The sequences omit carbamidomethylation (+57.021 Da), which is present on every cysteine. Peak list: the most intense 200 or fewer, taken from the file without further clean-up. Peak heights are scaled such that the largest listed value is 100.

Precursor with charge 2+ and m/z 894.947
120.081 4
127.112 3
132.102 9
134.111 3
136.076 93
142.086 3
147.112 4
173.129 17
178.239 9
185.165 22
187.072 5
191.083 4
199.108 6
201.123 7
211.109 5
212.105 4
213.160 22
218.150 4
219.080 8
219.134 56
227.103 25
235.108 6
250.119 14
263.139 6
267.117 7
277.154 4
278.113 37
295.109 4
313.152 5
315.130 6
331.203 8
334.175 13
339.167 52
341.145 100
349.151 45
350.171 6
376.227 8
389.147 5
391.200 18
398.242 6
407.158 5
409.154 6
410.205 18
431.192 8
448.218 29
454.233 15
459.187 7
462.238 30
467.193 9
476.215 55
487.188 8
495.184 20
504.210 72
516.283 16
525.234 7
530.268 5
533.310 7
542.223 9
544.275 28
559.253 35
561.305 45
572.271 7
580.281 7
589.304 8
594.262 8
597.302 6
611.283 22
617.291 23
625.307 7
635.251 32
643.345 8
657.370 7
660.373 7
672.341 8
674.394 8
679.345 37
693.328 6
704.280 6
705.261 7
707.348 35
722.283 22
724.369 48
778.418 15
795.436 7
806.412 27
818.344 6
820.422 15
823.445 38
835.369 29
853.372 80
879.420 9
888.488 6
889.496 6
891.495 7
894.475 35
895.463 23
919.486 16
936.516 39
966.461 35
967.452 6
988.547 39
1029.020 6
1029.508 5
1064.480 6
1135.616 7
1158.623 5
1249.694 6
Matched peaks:
| m/z | ion |
|---|---|
| 132.102 | y1 +I |
| 219.134 | y2 +S |
| 350.171 | y3 +M |
| 853.372 | y7 |
| 966.461 | y8 +L |
| 213.160 | b2 +VL |
| 376.227 | b3 +Y |
| 561.305 | b5 +NA |
| 724.369 | b6 +Y |
| 823.445 | b7 +V |
| 936.516 | b8 +L |
| 201.123 | y2-H2O |
| 835.369 | y7-H2O |
| 544.275 | b5-NH3 |
| 707.348 | b6-NH3 |
| 806.412 | b7-NH3 |
| 919.486 | b8-NH3 |
| 185.165 | a2 |
| 533.310 | a5 |
| 795.436 | a7 |
| 334.175 | internal AYV |
| 341.145 | internal PEN |
| 349.151 | internal YNA |
| 389.147 | internal ENY-H2O |
| 391.200 | internal LYN |
| 407.158 | internal ENY |
| 409.154 | internal NYM |
| 448.218 | internal NAYV |
| 454.233 | internal LPEN |
| 462.238 | internal LYNA |
| 504.210 | internal PENY |
| 635.251 | internal PENYM |
| 722.283 | internal PENYMS |
| 136.076 | immonium Y |
Top candidate: VLYNAYVLPENYMSI
Assignment confidence: 99%
Competing matches: n/a
Modified residues: none | Molecular formula: C84H125N17O24S | Calculated mass: 1787.8804 Da | Cleavages seen: 9 of 14 | Protein's organism: Trichoplusia ni | Measured neutral mass: 1787.879 Da | Order taken from the database: V1-L2, N4-A5, P9-Y12

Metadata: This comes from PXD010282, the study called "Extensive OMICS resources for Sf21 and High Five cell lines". The study covers Spodoptera frugiperda and Trichoplusia ni. Sample conditions: strain: High Five; material: cells; extract: tryptic peptides, high pH reversed-phase prefractionated; method: MaxQuant Andromeda peak list, HCD FTMS. The protease used was trypsin. Processing: isotope clusters collapsed and converted to charge 1; other peaks left as measured.